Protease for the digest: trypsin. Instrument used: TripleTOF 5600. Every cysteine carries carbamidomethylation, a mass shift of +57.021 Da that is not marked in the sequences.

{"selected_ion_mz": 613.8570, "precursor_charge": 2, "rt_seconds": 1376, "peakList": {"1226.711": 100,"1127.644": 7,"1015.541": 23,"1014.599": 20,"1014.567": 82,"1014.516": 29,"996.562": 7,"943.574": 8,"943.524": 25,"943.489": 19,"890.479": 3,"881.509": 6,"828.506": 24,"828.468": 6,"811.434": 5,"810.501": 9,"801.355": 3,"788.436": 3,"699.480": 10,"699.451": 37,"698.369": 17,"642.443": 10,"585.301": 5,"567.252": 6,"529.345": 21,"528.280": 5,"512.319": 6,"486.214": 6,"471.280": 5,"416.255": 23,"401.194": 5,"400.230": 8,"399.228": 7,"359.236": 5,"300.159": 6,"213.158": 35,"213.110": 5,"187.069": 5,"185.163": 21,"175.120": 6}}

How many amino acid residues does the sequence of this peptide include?
The peptide has 12 residues.

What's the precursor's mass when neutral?
1225.699 Da. Working: subtract the proton mass 1.00728 from the m/z, then multiply by 2.

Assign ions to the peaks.
175.120  y1
359.236  y3
416.255  y4
529.345  y5
699.451  y7
828.506  y8
943.524  y9
1014.567  y10
1127.644  y11
213.158  b2
399.228  b4
698.369  b7
512.319  y5-NH3
996.562  y10-H2O
185.163  a2
1226.711  prec

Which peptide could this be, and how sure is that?
VIADEGLLGALR, 0.99

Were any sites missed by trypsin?
No missed cleavages.

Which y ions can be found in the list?
y1, y3, y4, y5, y7, y8, y9, y10 and y11.